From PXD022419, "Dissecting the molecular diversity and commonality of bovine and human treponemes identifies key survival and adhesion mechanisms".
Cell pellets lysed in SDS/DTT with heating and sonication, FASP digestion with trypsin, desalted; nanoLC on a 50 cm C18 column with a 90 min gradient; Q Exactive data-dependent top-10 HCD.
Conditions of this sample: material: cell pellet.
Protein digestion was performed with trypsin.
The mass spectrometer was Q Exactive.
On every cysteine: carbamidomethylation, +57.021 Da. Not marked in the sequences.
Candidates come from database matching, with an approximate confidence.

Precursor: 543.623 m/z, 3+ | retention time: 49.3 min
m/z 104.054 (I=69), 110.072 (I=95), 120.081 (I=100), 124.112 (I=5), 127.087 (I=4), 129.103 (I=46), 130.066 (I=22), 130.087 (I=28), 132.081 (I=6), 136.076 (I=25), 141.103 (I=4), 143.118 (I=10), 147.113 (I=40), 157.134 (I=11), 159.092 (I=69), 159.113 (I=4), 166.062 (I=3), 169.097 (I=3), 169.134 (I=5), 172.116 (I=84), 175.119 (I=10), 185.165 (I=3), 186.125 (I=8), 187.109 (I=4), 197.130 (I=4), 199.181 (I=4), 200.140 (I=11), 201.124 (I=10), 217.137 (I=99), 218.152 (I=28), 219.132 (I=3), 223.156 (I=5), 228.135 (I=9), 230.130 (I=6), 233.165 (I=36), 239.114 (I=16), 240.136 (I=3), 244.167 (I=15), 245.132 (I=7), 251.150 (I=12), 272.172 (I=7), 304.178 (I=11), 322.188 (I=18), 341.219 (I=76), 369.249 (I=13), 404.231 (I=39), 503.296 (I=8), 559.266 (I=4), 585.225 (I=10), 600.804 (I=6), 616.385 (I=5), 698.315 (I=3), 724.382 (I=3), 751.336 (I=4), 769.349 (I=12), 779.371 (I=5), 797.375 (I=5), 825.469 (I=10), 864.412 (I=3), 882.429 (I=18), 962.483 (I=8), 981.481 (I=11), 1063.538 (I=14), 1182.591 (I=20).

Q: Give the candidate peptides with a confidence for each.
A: MIALHTSGSDLVWAK
Confidence: firm, 99%
Other possibilities: none in contention

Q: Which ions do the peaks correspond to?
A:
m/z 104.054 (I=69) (M immonium), 110.072 (I=95) (H immonium), 120.081 (I=100) (unassigned), 124.112 (I=5) (unassigned), 127.087 (I=4) (unassigned), 129.103 (I=46) (y1-H2O), 130.066 (I=22) (unassigned), 130.087 (I=28) (y1-NH3), 132.081 (I=6) (unassigned), 136.076 (I=25) (unassigned), 141.103 (I=4) (unassigned), 143.118 (I=10) (unassigned), 147.113 (I=40) (y1), 157.134 (I=11) (unassigned), 159.092 (I=69) (W immonium), 159.113 (I=4) (unassigned), 166.062 (I=3) (unassigned), 169.097 (I=3) (unassigned), 169.134 (I=5) (unassigned), 172.116 (I=84) (unassigned), 175.119 (I=10) (unassigned), 185.165 (I=3) (unassigned), 186.125 (I=8) (unassigned), 187.109 (I=4) (unassigned), 197.130 (I=4) (unassigned), 199.181 (I=4) (unassigned), 200.140 (I=11) (y2-H2O), 201.124 (I=10) (y2-NH3), 217.137 (I=99) (a2), 218.152 (I=28) (y2), 219.132 (I=3) (unassigned), 223.156 (I=5) (internal LH-CO), 228.135 (I=9) (unassigned), 230.130 (I=6) (unassigned), 233.165 (I=36) (unassigned), 239.114 (I=16) (internal HT), 240.136 (I=3) (unassigned), 244.167 (I=15) (unassigned), 245.132 (I=7) (b2), 251.150 (I=12) (internal LH), 272.172 (I=7) (unassigned), 304.178 (I=11) (unassigned), 322.188 (I=18) (internal ALH), 341.219 (I=76) (unassigned), 369.249 (I=13) (unassigned), 404.231 (I=39) (y3), 503.296 (I=8) (y4), 559.266 (I=4) (unassigned), 585.225 (I=10) (unassigned), 600.804 (I=6) (y11 2+), 616.385 (I=5) (y5), 698.315 (I=3) (unassigned), 724.382 (I=3) (unassigned), 751.336 (I=4) (unassigned), 769.349 (I=12) (unassigned), 779.371 (I=5) (unassigned), 797.375 (I=5) (unassigned), 825.469 (I=10) (unassigned), 864.412 (I=3) (unassigned), 882.429 (I=18) (unassigned), 962.483 (I=8) (y9), 981.481 (I=11) (unassigned), 1063.538 (I=14) (y10), 1182.591 (I=20) (y11-H2O).

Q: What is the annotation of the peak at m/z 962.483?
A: m/z 962.483 is labelled y9, which refers to the last 9 residues (SGSDLVWAK), charge 1+.

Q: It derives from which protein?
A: Fibronectin type-III domain-containing protein (HMPREF9195_00674, A0AA87NW58, Treponema medium), residues 656 to 670; number of other genes with the same peptide: 1.

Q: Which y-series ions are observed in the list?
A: y1, y2, y3, y4, y5, y9, y10 and y11.

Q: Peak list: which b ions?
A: b2.